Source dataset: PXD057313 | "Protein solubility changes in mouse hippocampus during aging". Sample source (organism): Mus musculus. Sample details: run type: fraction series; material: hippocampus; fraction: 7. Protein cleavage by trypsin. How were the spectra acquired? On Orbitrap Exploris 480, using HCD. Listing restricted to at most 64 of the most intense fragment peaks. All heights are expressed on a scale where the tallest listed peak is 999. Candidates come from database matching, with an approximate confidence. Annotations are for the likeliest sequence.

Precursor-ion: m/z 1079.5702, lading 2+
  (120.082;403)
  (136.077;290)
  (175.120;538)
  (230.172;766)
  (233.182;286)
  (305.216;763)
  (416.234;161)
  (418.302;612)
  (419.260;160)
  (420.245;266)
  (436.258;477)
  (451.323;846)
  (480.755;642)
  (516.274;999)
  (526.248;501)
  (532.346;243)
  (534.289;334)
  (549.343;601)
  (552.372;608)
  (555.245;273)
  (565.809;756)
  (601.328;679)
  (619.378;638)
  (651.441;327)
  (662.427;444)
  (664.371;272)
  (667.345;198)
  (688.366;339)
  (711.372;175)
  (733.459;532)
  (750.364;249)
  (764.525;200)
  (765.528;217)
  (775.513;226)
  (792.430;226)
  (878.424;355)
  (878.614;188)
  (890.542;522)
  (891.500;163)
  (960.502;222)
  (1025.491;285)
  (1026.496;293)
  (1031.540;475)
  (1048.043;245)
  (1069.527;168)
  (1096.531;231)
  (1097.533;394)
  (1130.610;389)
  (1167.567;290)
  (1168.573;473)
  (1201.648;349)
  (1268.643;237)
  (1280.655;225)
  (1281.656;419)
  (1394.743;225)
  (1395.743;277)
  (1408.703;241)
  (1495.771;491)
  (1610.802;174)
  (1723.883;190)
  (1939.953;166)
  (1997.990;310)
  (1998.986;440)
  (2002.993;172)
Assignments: 120.082 = Imm-F; 175.120 = y1; 305.216 = tag ion; 436.258 = b1; 549.343 = b2; 664.371 = b3; 688.366 = y6; 792.430 = b4; 891.500 = b5
Top hit: (tmtpro)-MIDQVFGVFESPELSR
Assignment confidence: 0.99
Alternatives: none close
Molecular formula: C91[13C]7H153N21[15N]2O29S
Monoisotopic mass: 2157.1101 Da
Mass error: +7.3 ppm
Species: Mus musculus
Neutral mass: 2157.126 Da